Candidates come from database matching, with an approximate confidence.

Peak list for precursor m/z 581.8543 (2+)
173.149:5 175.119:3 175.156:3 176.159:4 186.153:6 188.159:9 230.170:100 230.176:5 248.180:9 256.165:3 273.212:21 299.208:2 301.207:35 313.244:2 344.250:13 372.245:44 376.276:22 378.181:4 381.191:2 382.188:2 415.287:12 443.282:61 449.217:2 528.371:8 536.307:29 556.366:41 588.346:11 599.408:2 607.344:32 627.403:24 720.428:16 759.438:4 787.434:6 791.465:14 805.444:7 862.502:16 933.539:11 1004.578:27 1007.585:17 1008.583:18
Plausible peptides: {"(+229.16)-AAALAC(+57.02)K(+229.16)": "confident, 99%"}
PTMs: a TMT 6/10/11-plex tag on the N-terminus, carbamidomethylation on C6 and a TMT 6/10/11-plex tag on K7 | Cleavages seen: 6 of 6 | Organism: Rattus norvegicus | Observed mass: 1161.694 Da | Residues whose order the peaks leave open: none
Peak assignments: 230.17 tag ion; 443.28 b3; 372.25 b2; 556.37 b4; 301.21 b1; 607.34 y3; 536.31 y2; 627.40 b5; 376.28 y1; 273.21 a1; 862.50 y6; 720.43 y4; 791.47 y5; 344.25 a2; 415.29 a3; 528.37 a4; 787.43 b6; 759.44 a6; 256.17 internal-AAL; 599.41 a5

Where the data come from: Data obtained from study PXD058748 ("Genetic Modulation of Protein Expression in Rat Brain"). The sample is from Rattus norvegicus. Sample conditions: material: whole brain. Cleavage enzyme: trypsin. These are HCD spectra acquired on Orbitrap Fusion.